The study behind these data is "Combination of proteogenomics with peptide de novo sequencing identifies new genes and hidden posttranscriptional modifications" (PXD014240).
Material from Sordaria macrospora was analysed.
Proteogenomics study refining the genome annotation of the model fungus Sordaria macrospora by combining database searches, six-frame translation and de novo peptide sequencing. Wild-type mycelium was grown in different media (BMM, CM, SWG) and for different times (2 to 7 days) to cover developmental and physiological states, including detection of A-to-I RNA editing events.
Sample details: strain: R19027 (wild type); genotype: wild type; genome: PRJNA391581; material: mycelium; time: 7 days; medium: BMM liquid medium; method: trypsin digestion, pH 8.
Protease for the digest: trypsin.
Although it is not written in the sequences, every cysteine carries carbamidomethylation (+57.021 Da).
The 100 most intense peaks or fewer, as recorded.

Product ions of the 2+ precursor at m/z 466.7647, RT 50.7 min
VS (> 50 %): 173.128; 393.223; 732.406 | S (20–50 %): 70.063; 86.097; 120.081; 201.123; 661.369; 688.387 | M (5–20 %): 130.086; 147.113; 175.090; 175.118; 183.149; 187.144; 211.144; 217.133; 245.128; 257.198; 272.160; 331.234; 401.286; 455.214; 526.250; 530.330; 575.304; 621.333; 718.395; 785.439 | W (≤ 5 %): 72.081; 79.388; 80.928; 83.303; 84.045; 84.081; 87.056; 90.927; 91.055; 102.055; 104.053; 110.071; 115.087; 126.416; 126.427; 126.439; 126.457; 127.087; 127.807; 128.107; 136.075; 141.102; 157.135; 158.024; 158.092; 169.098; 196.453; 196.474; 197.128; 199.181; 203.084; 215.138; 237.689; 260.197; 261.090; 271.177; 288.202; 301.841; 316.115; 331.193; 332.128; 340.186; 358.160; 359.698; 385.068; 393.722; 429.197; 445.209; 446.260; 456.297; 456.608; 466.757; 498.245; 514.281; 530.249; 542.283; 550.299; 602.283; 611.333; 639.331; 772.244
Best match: SLAMEILR
Confidence: 99%
Runners-up: n/a
Molecular formula: C40H73N11O12S | Theoretical neutral mass: 931.5161 Da | Backbone bonds with an ion: 6 of 7 | Protein match: Aminoglycoside phosphotransferase domain-containing protein (SMACR_00674, A0A8S8ZZA1) | Protein's organism: Sordaria macrospora | Observed mass: 931.515 Da | Stretches of unproven order: S1-L2
Peaks accounted for:
y1	175.118
y2	288.202
y3	401.286
y4	530.330
y5	661.369
y6	732.406
b2	201.123
b3	272.160
y1-NH3	158.092
y2-NH3	271.177
a2	173.128
internal AM-CO	175.090
internal AM	203.084
internal ME	261.090
internal AME	332.128
internal LAME	445.209
imm. E-H2O	84.045
imm. L/I	86.097
imm. E	102.055
imm. M	104.053
Apparently also in the isolation window: FPLEDALK [z=2] - y1 147.113, b2 245.128, y2 260.197, y3 331.234, y4 446.260, y5 575.304, b5 602.283, y6 688.387, y7 785.439